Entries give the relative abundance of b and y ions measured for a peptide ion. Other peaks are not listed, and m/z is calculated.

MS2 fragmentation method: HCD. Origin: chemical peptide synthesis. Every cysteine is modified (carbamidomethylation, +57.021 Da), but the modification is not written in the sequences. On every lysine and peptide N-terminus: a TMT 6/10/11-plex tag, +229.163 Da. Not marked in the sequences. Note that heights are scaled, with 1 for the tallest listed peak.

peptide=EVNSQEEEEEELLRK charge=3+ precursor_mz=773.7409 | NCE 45
```text
266.692: 0.01 <y2^2>
323.234: 0.02 <y3^2>
359.213: 1.00 <b1>
376.276: 0.57 <y1>
379.776: 0.06 <y4^2>
444.297: 0.08 <y5^2>
458.281: 0.43 <b2>
508.819: 0.05 <y6^2>
532.377: 0.05 <y2>
572.324: 0.48 <b3>
637.861: 0.02 <y8^2>
645.461: 0.03 <y3>
659.356: 0.30 <b4>
702.383: 0.01 <y9^2>
758.545: 0.06 <y4>
787.415: 0.19 <b5>
887.588: 0.04 <y5>
916.457: 0.14 <b6>
1016.630: 0.04 <y6>
1045.500: 0.08 <b7>
1145.673: 0.03 <y7>
1174.542: 0.03 <b8>
1274.715: 0.03 <y8>
1303.585: 0.03 <b9>
1403.758: 0.03 <y9>
1532.801: 0.02 <y10>
```

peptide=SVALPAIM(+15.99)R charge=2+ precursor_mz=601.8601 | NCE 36
```text
175.119: 0.30 <y1>
317.202: 0.22 <b1>
416.271: 0.19 <b2>
487.308: 0.52 <b3>
600.392: 1.00 <b4>
603.328: 0.04 <y5>
697.445: 0.04 <b5>
716.412: 0.01 <y6>
768.482: 0.45 <b6>
787.449: 0.02 <y7>
881.566: 0.12 <b7>
886.518: 0.01 <y8>
```

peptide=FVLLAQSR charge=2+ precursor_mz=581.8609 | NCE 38
```text
175.119: 0.89 <y1>
262.151: 0.17 <y2>
377.239: 0.94 <b1>
390.210: 0.09 <y3>
461.247: 0.22 <y4>
476.307: 0.75 <b2>
574.331: 0.24 <y5>
589.391: 1.00 <b3>
687.415: 0.33 <y6>
702.475: 0.63 <b4>
773.512: 0.38 <b5>
786.483: 0.39 <y7>
901.571: 0.12 <b6>
```

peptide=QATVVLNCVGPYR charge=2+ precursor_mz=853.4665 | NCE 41
```text
175.119: 0.58 <y1>
338.182: 0.02 <y2>
358.229: 1.00 <b1>
429.266: 0.56 <b2>
435.235: 0.15 <y3>
492.257: 0.30 <y4>
530.314: 0.84 <b3>
591.325: 0.14 <y5>
629.382: 0.86 <b4>
728.450: 0.75 <b5>
751.356: 0.10 <y6>
841.534: 0.24 <b6>
865.398: 0.10 <y7>
955.577: 0.15 <b7>
978.483: 0.15 <y8>
1077.551: 0.16 <y9>
1115.608: 0.04 <b8>
1176.619: 0.10 <y10>
1277.667: 0.13 <y11>
1348.704: 0.18 <y12>
```

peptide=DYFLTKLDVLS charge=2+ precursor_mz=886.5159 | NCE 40
```text
219.134: 0.01 <y2>
345.197: 0.56 <b1>
508.260: 0.29 <b2>
613.863: 0.15 <b6^2>
655.329: 0.33 <b3>
670.405: 0.09 <b7^2>
727.918: 1.00 <b8^2>
768.413: 0.21 <b4>
777.453: 0.08 <b9^2>
833.995: 0.02 <b10^2>
869.461: 0.09 <b5>
903.571: 0.03 <y6>
1004.619: 0.03 <y7>
1117.703: 0.01 <y8>
1264.771: 0.01 <y9>
```

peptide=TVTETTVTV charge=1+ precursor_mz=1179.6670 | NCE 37
```text
331.218: 1.00 <b1>
430.286: 0.70 <b2>
531.334: 0.55 <b3>
660.377: 0.93 <b4>
761.424: 0.69 <b5>
862.472: 0.49 <b6>
961.540: 0.09 <b7>
```

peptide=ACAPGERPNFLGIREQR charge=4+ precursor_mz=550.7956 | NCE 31
```text
303.178: 0.60 <y2>
532.275: 0.40 <b3>
591.798: 0.20 <b9^2>
615.341: 0.60 <y10^2>
633.335: 1.00 <b15^3>
633.992: 0.60 <y16^3>
665.332: 0.40 <b10^2>
676.021: 0.40 <b16^3>
750.385: 0.20 <b12^2>
```

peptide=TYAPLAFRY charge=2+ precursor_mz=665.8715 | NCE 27
```text
182.081: 0.05 <y1>
331.218: 0.53 <b1>
338.182: 0.04 <y2>
494.281: 0.38 <b2>
556.288: 0.06 <y4>
565.318: 1.00 <b3>
575.335: 1.00 <b8^2>
766.425: 0.72 <y6>
775.455: 0.61 <b5>
837.462: 0.49 <y7>
846.492: 0.91 <b6>
993.561: 0.25 <b7>
1000.525: 0.64 <y8>
```

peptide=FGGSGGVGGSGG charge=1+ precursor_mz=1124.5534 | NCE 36
```text
133.061: 0.01 <y2>
220.093: 0.03 <y3>
277.114: 0.02 <y4>
334.136: 0.05 <y5>
377.239: 0.63 <b1>
433.204: 0.03 <y6>
434.260: 0.41 <b2>
491.282: 0.36 <b3>
547.247: 0.01 <y8>
578.314: 0.38 <b4>
635.335: 0.37 <b5>
692.357: 1.00 <b6>
748.322: 0.02 <y11>
791.425: 0.35 <b7>
848.446: 0.26 <b8>
905.468: 0.17 <b9>
992.500: 0.09 <b10>
1049.521: 0.04 <b11>
```

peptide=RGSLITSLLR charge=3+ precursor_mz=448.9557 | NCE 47
```text
175.119: 1.00 <y1>
193.639: 0.13 <b1^2>
222.150: 0.21 <b2^2>
265.666: 0.28 <b3^2>
288.203: 0.16 <y2>
322.208: 0.24 <b4^2>
378.750: 0.18 <b5^2>
386.271: 0.07 <b1>
401.287: 0.12 <y3>
408.271: 0.01 <y7^2>
429.274: 0.17 <b6^2>
443.293: 0.03 <b2>
472.790: 0.09 <b7^2>
488.319: 0.30 <y4>
529.332: 0.02 <b8^2>
530.325: 0.12 <b3>
589.367: 0.35 <y5>
643.409: 0.14 <b4>
702.451: 0.07 <y6>
756.493: 0.03 <b5>
815.535: 0.02 <y7>
857.541: 0.02 <b6>
902.567: 0.01 <y8>
944.573: 0.01 <b7>
959.588: 0.03 <y9>
```